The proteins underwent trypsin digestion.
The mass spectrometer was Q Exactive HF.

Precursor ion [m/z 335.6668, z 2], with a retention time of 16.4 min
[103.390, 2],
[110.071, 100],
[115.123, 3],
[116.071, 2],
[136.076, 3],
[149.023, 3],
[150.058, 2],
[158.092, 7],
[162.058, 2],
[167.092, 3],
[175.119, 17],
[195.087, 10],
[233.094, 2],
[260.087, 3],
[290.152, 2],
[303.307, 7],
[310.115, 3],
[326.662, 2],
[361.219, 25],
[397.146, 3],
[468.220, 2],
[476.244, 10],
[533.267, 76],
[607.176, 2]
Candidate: HGQSGGK
Est. probability: 60%
Neutral mass: 669.319 Da
Assignments: 110.071 -> immonium H; 167.092 -> a2; 195.087 -> b2; 326.662 -> prec-H2O^2; 476.244 -> y5; 533.267 -> y6